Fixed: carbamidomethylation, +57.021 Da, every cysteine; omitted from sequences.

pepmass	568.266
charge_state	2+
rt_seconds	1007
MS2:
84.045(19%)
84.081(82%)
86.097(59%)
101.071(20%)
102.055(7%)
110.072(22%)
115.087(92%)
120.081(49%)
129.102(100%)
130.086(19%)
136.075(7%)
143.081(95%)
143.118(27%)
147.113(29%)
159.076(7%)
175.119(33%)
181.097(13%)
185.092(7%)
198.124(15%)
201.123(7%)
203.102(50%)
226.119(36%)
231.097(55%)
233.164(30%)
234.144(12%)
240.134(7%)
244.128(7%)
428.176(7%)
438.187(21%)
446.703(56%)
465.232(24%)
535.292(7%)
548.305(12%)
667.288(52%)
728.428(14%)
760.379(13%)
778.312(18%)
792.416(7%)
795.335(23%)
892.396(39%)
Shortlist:
  [Carbamyl]-VTPQSDGSSSK (99%)
PTMs: carbamylation on the N-terminus; Chemical formula: C44H74N14O21; Theoretical neutral mass: 1134.5153 Da; Share of listed intensity explained: 63%; Source protein: Heat shock 70 kDa protein 4 (HSPA4, P34932); Measured neutral mass: 1134.517 Da; Order taken from the database: S5-D6, G7-S9
Assignments: 129.102 y1-H2O; 143.081 b1; 115.087 a1; 84.081 Imm-K-NH3; 446.703 y9^2; 667.288 y7; 892.396 y9; 226.119 b2-H2O; 147.113 y1; 465.232 y5; 795.335 y8; 438.187 y9-NH3^2; 101.071 Imm-Q; 130.086 y1-NH3; 84.045 Imm-Q-NH3; 778.312 y8-NH3; 234.144 y2; 244.128 b2; 428.176 int(PQSD)

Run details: The sample under study is from Homo sapiens. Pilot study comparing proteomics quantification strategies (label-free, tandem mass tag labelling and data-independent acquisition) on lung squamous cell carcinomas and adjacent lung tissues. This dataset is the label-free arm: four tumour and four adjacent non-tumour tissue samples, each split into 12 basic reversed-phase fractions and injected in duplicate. Recorded for this sample: material: lung tissue; clinical group: lung squamous cell carcinoma tumor; method: label-free LC-MS/MS, Q Exactive, basic reversed-phase fractionation; fraction: bRPLC fraction 07. Digestion was done with trypsin. For these spectra the fragmentation method was HCD.